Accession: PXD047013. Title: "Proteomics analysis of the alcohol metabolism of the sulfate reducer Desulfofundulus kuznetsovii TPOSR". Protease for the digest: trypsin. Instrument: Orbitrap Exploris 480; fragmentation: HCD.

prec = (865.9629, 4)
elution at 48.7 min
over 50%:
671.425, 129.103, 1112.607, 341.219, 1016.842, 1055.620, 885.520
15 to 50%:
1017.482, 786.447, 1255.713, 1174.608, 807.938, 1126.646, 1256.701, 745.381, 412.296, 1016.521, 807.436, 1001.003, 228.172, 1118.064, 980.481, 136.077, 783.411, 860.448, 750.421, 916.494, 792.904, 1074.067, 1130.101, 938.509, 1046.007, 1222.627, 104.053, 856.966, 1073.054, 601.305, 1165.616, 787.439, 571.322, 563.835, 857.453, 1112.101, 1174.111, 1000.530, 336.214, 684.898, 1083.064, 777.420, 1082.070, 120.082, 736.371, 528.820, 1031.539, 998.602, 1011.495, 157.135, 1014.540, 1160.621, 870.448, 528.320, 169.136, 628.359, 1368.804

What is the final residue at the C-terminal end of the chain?
Residue: arginine (R).

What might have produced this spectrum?
#1 VKSLPDGVGFNALTGEYVNMIEAGIVDPAKVTR (high, 99%)

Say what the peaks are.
{"671.425": "y6", "336.214": "y6++", "786.447": "y7", "885.520": "y8", "998.602": "y9", "1055.620": "y10", "528.320": "y10++", "1126.646": "y11", "563.835": "y11++", "1255.713": "y12", "628.359": "y12++", "1368.804": "y13", "684.898": "y13++", "750.421": "y14++", "807.436": "y15++", "856.966": "y16++", "938.509": "y17++", "1031.539": "y19++", "1082.070": "y20++", "1174.111": "y22++", "228.172": "b2", "1000.530": "b10", "1073.054": "y20-H2O++", "1130.101": "y21-NH3++", "1165.616": "y22-NH3++", "1222.627": "y23-NH3++", "341.219": "internal AGIV", "104.053": "imm(M)", "120.082": "imm(F)", "136.077": "imm(Y)", "528.820": "y10++ M+1", "807.938": "y15++ M+1", "1174.608": "y22++ M+1"}